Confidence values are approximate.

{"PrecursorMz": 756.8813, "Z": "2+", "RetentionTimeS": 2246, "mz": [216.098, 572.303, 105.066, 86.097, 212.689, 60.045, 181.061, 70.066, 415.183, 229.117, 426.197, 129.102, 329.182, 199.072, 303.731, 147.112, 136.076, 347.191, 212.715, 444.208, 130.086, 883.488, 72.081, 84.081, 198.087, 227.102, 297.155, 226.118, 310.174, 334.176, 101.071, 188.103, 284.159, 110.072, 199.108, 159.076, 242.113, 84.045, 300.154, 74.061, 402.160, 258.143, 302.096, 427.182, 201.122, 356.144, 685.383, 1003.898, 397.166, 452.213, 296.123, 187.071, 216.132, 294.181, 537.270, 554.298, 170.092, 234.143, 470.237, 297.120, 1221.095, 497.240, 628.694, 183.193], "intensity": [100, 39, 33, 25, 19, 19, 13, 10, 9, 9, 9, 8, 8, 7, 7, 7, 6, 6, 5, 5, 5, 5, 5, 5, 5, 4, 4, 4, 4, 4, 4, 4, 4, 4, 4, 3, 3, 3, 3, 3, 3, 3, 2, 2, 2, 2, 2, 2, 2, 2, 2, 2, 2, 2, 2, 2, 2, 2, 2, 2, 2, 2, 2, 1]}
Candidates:
- SQIDADPTLPQAEK (0.99)
Molecular formula: C64H105N17O25; Calculated monoisotopic mass: 1511.7468 Da; Precursor error: +0.9 ppm; Cleavages seen: 8 of 13; Protein: Cell surface protein (FTRO_0010610, A0A3F3H5M1); Species: Fructobacillus tropaeoli
What each peak is: 147.112 = y1, 347.191 = y3, 572.303 = y5, 685.383 = y6, 883.488 = y8, 216.098 = b2, 329.182 = b3, 444.208 = b4, 129.102 = y1-H2O, 130.086 = y1-NH3, 258.143 = y2-H2O, 554.298 = y5-H2O, 198.087 = b2-H2O, 199.072 = b2-NH3, 426.197 = b4-H2O, 427.182 = b4-NH3, 60.045 = a1, 188.103 = a2, 159.076 = int(DA-CO), 187.071 = int(DA), 199.108 = int(PT), 201.122 = int(ID-CO), 226.118 = int(PQ), 229.117 = int(ID), 297.155 = int(PQA), 300.154 = int(IDA), 302.096 = int(DAD), 415.183 = int(IDAD), 70.066 = P immonium, 74.061 = T immonium, 84.045 = E-H2O immonium, 84.081 = K-NH3 immonium, 86.097 = L/I immonium, 101.071 = Q immonium

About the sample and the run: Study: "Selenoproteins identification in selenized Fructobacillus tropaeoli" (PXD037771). Sample organism: Fructobacillus tropaeoli. Digestion of the proteins employed trypsin. How were the spectra acquired? On Q Exactive HF, using HCD.